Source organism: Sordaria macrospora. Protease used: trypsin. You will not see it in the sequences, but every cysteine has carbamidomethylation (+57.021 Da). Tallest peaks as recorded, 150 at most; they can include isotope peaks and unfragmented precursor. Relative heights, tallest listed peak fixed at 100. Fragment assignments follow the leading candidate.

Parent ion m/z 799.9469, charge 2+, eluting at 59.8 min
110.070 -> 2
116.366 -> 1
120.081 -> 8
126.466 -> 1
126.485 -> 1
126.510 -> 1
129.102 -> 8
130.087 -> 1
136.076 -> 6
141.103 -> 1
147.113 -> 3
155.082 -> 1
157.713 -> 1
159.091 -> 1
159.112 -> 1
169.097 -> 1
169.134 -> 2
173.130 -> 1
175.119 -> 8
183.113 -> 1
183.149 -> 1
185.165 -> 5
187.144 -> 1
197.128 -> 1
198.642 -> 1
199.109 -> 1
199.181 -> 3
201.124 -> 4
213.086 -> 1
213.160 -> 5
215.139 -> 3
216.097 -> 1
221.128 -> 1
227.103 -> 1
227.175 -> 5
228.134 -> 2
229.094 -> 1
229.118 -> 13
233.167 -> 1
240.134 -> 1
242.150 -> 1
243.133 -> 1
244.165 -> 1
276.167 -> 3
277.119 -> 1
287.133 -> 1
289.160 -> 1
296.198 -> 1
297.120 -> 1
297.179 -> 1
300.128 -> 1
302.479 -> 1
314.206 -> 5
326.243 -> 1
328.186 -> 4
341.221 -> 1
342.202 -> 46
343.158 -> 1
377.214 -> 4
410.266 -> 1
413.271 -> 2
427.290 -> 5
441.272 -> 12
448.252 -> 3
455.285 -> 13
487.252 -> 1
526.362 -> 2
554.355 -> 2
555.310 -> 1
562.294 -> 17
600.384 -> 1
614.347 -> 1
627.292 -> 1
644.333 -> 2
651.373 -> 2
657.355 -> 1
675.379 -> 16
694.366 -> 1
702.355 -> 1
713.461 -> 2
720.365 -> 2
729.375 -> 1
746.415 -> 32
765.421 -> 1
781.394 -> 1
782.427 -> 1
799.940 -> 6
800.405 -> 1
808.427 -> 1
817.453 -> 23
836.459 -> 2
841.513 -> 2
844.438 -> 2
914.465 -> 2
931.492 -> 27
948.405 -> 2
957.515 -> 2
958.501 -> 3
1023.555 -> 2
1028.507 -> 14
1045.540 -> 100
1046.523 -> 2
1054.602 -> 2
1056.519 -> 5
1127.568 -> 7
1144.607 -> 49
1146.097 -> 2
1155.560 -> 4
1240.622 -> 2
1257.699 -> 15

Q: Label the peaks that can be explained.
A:
  175.12 y(1)
  185.17 int. LV-CO
  199.18 int. IL-CO
  201.12 a(2)
  213.16 int. LV
  227.18 int. IL
  228.13 int. IN
  229.09 int. NN
  229.12 b(2)
  276.17 y(2)
  287.13 int. NAT
  300.13 int. NNA
  314.21 a(3)
  326.24 int. ILV
  342.20 b(3)
  377.21 y(3)
  427.29 a(4)
  441.27 int. DILV
  448.25 y(4)
  455.29 b(4)
  526.36 a(5)
  554.36 b(5)
  562.29 y(5)
  651.37 b(6)-NH3
  675.38 y(6)
  746.42 y(7)
  765.42 b(7)-NH3
  817.45 y(8)
  836.46 b(8)-NH3
  914.47 y(9)-NH3
  931.49 y(9)
  1028.51 y(10)-NH3
  1045.54 y(10)
  1144.61 y(11)
  1257.70 y(12)

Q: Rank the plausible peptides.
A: LDILVNNAAINATTR (high)

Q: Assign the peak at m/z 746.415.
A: Assignment for m/z 746.415: y(7), i.e. the last 7 residues (AINATTR), charge 1+.

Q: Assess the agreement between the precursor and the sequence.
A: Calculated m/z 799.9467 implies an error of +0.3 ppm.

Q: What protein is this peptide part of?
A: NAD(P)-binding protein (SMACR_03592, A0A8S9A4M5), residues 108 to 122.

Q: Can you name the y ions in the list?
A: y1, y2, y3, y4, y5, y6, y7, y8, y9, y10, y11 and y12.